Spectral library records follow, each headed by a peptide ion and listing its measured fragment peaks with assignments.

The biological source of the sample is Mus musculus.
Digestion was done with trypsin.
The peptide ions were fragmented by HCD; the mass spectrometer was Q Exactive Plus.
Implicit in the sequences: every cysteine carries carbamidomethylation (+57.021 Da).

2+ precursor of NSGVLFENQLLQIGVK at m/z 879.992
129.1022[181] = y1-H2O
130.0858[65] = y1-NH3
133.0603[61]
136.0754[78]
138.0552[36]
147.1125[215] = y1
157.0964[38] = GV internal
168.0655[39]
169.0962[34]
174.0872[54] = a2
175.1180[43]
183.1492[129]
184.0711[82] = b2-H2O
185.0554[72] = b2-NH3
185.1288[42]
185.1647[45]
201.1225[44]
202.0817[898] = b2
209.1040[40]
211.1441[135]
216.1355[34]
228.3957[29]
233.1631[31] = LF-CO internal
241.0925[127] = b3-H2O
244.1288[145] = SGV internal
246.1784[41] = y2
259.1034[1000] = b3
261.1582[31] = LF internal
274.7819[33]
282.1086[43]
282.1807[63]
284.1240[38]
303.2021[320] = y3
307.1419[48]
312.1631[33]
313.1497[77]
328.2109[34]
330.1771[394] = a4
341.1450[76] = b4-NH3
349.4848[35]
358.1722[618] = b4
398.2416[32] = QIGV internal
416.2867[234] = y4
426.2367[48]
471.2569[38] = b5
527.3203[59] = y5-NH3
544.3433[200] = y5
632.3044[50]
657.4263[299] = y6
745.3918[47]
770.5089[197] = y7
873.4520[43]
898.5778[73] = y8
986.5290[40]
1012.6165[261] = y9
1014.6072[57]
1141.6555[416] = y10
1156.5732[51]
1187.5778[44]
1288.7290[601] = y11
1320.6172[71]
1401.8115[357] = y12
Conf.: secure, 99%

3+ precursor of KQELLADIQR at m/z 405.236
84.0448[70] = imm(E-H2O)
84.0812[169] = imm(K-NH3)
86.0968[1000] = imm(L/I)
88.0398[34] = imm(D)
97.0654[46]
97.4462[33]
98.0602[30]
101.0597[27]
102.0552[43] = imm(E)
104.0529[36]
110.0715[80]
112.0869[24] = imm(R-NH3)
115.0756[46]
116.0711[23]
120.0808[242] = b2-H2O(2+)
123.0806[30]
129.1022[247]
130.0862[82]
133.0423[23]
136.0754[128]
139.0749[24]
143.1174[40]
146.0631[64]
147.1126[167]
153.0901[25]
157.0969[29]
158.0918[29] = y1-NH3
169.0856[83]
173.1284[41]
175.1187[229] = y1
185.0800[73]
197.1281[27]
199.1440[34]
199.1802[142]
201.1230[73] = DI-CO internal
207.1123[28]
211.1455[43]
215.1383[36] = EL-CO internal
218.1493[30]
229.1182[29] = DI internal
231.0607[23]
243.1336[83] = EL internal
244.1651[35]
260.1959[93]
286.1505[28] = y2-NH3
288.2025[66]
303.1769[59] = y2
331.1968[25]
365.1258[32]
371.1949[25] = QEL internal
386.2039[38] = b3
388.2115[62]
411.2454[25]
416.2609[99] = y3
422.2401[23]
499.2869[108] = b4
504.2440[46]
531.2880[117] = y4
582.2688[85]
602.3251[114] = y5
612.3744[42] = b5
658.3516[58]
695.3555[42]
696.3601[57]
Conf.: secure, 99%